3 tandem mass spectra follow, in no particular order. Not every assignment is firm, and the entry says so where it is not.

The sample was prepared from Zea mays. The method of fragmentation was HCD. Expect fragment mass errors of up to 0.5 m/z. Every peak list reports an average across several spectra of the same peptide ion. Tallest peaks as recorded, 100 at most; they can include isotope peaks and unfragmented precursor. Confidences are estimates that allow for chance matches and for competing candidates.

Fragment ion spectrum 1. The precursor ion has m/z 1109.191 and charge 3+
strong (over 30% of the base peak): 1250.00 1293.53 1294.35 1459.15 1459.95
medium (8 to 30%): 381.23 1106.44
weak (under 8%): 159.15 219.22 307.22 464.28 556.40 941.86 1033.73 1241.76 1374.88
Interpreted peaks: y20++ at 1106.44 | y23++ at 1250.00 | y24++ at 1293.53 | y27++ at 1459.15 | a4+ at 381.23
Suggested sequence: GFGFVTMSSAEEAGAAVEQFN[Deamidated]GYTFQGRPLR, probability 45%; GFGFVTMSSAEEAGAAVEQFNGYTFQ[Deamidated]GRPLR, probability 5%; GFGFVTMSSAEEAGAAVEQ[Deamidated]FNGYTFQGRPLR, probability 5%; anything else, probability 45%
The fragments leave the site open.

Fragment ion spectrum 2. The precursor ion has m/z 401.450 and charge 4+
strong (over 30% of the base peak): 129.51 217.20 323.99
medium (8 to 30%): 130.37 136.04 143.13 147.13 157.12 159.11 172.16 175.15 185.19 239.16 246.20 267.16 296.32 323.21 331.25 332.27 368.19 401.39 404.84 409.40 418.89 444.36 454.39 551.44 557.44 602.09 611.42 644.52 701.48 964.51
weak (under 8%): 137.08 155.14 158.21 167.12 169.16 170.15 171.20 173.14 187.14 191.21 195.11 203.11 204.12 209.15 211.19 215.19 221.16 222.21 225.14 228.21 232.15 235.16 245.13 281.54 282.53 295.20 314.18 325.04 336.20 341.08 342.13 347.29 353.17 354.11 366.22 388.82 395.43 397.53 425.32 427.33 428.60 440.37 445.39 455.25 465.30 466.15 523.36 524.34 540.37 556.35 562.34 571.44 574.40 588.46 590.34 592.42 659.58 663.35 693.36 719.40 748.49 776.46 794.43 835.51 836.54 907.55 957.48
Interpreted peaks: y1+ at 147.13 | y2+ at 246.20 | y4+ at 540.37 | y5+ at 611.42 | y6+ at 748.49 | y7+ at 835.51 | y8+ at 964.51 | y9++ at 551.44 | y9+++ at 368.19 | y10++ at 602.09 | b2+ at 157.12 | y2-H2O+ at 228.21 | y3+ or y7-H2O++ at 409.40 | immonium Y at 136.04 | y7+ M+1 at 836.54
Suggested sequence: GVMLTHESHAMYVK, probability 99%
Bond coverage: 10 of 13

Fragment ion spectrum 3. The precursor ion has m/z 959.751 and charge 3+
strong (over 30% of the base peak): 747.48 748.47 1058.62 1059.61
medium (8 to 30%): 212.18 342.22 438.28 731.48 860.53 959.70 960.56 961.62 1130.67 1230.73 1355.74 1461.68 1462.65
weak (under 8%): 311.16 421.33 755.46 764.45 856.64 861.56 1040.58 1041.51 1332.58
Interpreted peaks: y6+ at 747.48 | y7+ at 860.53 | y9+ at 1058.62 | y11+ at 1230.73 | b11+ at 1332.58 | b12+ at 1461.68 | b12++ at 731.48 | y3-H2O+ at 421.33 | y9-H2O+ at 1040.58 | y13-H2O++ at 764.45 | y6+ M+1 at 748.47 | y7+ M+1 at 861.56 | y9+ M+1 at 1059.61 | b12+ M+1 at 1462.65
Suggested sequence: KPEDW[Oxidation]DDEEDGEWTAPTIPNPEYK, probability 85%; KPEDWDDEEDGEW[Oxidation]TAPTIPNPEYK, probability 5%
The fragments leave the site open.
Bond coverage: 6 of 23